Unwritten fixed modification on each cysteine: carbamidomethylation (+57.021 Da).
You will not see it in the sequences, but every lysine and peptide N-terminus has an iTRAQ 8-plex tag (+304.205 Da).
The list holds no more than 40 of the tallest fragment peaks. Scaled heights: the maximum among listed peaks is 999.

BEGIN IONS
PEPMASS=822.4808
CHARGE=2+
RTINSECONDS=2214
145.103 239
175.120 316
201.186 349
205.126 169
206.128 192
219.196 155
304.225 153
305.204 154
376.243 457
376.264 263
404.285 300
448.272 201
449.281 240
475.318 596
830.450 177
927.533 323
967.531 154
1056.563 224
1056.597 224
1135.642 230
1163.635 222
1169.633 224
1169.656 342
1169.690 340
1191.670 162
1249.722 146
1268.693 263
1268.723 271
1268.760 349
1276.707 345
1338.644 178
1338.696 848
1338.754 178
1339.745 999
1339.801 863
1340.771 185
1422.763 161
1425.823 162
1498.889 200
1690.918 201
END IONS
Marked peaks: 175.120: y1, 376.243: b1, 475.318: b2, 927.533: y9, 1056.563: y10, 1169.633: b9-NH3, 1169.656: y11, 1268.723: y12, 1338.754: b11-H2O, 1339.745: b11-NH3
Matches:
#1 AVLENNLGAAVLR [0.90]
Mods: only the fixed ones; Intensity explained: 33%; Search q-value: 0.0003; Source protein: Hyaluronan mediated motility receptor (HMMR, A0ABI7WVI6); Location: 890-902; Species: Felis catus; Observed mass: 1642.947 Da; Residues the ladder does not order: N5-L12

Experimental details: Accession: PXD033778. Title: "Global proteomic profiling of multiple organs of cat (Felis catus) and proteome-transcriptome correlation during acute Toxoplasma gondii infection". This sample is of Felis catus origin. Conditions of this sample: time: 7 days post-infection. Protein cleavage by trypsin. The instrument used was TripleTOF 5600.